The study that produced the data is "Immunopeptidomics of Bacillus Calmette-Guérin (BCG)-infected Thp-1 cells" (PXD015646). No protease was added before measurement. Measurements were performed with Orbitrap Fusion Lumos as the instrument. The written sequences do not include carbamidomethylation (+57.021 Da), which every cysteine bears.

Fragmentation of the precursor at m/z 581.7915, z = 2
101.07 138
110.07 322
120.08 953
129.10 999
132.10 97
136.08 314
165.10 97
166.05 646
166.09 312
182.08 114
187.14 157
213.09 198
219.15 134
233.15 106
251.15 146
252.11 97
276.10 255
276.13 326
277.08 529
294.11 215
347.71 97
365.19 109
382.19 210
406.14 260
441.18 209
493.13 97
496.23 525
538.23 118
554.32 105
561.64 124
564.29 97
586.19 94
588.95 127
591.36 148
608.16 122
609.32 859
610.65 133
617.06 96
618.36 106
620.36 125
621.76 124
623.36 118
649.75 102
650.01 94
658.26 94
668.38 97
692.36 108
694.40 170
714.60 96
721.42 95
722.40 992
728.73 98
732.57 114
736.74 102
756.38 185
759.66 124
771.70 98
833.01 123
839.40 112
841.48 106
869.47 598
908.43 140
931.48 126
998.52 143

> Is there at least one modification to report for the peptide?
Yes, specifically oxidation on M9.

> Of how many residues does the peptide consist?
Number of residues: 9.

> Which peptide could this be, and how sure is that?
IMHNLIFQM[+15.9949] [high, 99%]

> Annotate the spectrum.
166.05 [y1], 294.11 [y2], 441.18 [y3], 382.19 [b3], 496.23 [b4], 609.32 [b5], 722.40 [b6], 869.47 [b7], 276.10 [y2-H2O], 277.08 [y2-NH3], 694.40 [a6], 252.11 [internal HN], 276.13 [internal FQ], 365.19 [internal HNL], 101.07 [immonium Q], 110.07 [immonium H], 120.08 [immonium F]

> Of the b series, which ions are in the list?
b3, b4, b5, b6 and b7.